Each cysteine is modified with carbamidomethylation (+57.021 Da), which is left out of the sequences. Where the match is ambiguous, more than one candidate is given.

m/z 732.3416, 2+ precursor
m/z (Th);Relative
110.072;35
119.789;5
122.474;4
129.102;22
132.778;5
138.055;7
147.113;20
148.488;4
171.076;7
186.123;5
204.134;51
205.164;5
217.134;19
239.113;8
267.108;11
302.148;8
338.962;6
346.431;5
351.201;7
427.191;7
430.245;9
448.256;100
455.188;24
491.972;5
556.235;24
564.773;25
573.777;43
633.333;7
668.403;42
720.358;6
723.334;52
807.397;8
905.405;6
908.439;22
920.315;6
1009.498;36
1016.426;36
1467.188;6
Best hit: STEHTTSSGQPFGK, 99%
Modifications: none; Calculated monoisotopic mass: 1462.6688 Da; Precursor mass error: -0.1 ppm; Order taken from the database: S1-E3, G9-Q10
Annotated peaks:
m/z 110.072: imm(H)
m/z 129.102: y1-H2O
m/z 147.113: y1
m/z 171.076: b2-H2O
m/z 186.123: y2-H2O
m/z 204.134: y2
m/z 239.113: internal HT
m/z 267.108: internal EH
m/z 302.148: internal PFG
m/z 351.201: y3
m/z 427.191: a4
m/z 430.245: y4-H2O
m/z 448.256: y4
m/z 455.188: b4
m/z 556.235: b5
m/z 564.773: y11-H2O^2+
m/z 573.777: y11^2+
m/z 633.333: y6
m/z 720.358: y7
m/z 723.334: p-H2O^2+
m/z 807.397: y8
m/z 908.439: y9
m/z 1009.498: y10
m/z 1016.426: b10

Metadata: The biological source of the sample is Trichoplax sp. H2. Recorded for this sample: material: whole animals. Enzymatic digestion was performed using trypsin. Spectra were acquired by HCD fragmentation; the instrument was Q Exactive.